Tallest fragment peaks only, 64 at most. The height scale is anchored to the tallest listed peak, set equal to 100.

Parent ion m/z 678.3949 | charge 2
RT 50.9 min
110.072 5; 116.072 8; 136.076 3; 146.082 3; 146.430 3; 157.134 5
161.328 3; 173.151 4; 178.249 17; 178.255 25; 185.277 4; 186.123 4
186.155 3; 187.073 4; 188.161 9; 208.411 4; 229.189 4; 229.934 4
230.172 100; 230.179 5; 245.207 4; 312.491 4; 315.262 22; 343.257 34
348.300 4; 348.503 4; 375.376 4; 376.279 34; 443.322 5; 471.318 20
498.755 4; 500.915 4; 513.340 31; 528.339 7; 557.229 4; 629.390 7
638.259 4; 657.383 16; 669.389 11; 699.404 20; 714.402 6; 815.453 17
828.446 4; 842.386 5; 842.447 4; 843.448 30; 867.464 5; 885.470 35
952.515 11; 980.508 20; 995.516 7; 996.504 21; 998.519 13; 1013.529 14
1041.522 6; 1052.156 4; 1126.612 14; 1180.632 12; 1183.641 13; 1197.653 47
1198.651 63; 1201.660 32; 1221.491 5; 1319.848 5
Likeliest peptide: [TMT6plex]-LQGEGEHK[TMT6plex]
Probability correct: 0.99
Modifications: a TMT 6/10/11-plex tag on the N-terminus and a TMT 6/10/11-plex tag on K8
Chemical formula: C53[13C]8H100N14[15N]2O18
Error: +10.5 ppm
Matched intensity: 57%
Cleavages seen: 7 of 7
Protein: DNA topoisomerase 3 (topB, B8FZ29)
Location: 661-668
Observed mass: 1354.775 Da
Residues whose order the peaks leave open: none
Annotated peaks: 110.072 (Imm-H), 187.073 (internal GE), 230.172 (tag ion), 315.262 (a1), 343.257 (b1), 376.279 (y1), 443.322 (a2), 471.318 (b2), 498.755 (y7-NH3++), 513.340 (y2), 528.339 (b3), 629.390 (a4), 657.383 (b4), 669.389 (precursor-H2O++), 699.404 (y4), 714.402 (b5), 815.453 (a6), 828.446 (y5), 843.448 (b6), 867.464 (y6-H2O), 885.470 (y6), 952.515 (a7), 980.508 (b7), 995.516 (y7-H2O), 996.504 (y7-NH3), 1013.529 (y7)

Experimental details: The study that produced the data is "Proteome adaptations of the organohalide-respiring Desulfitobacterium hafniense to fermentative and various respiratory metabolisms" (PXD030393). The sample material stems from Desulfitobacterium hafniense DCB-2. Experimental condition: strain: DCB-2; material: cells; extract: OFF-Gel peptide fraction; fraction: 06. Digest: trypsin. Spectra from Orbitrap Fusion Lumos, fragmentation method HCD.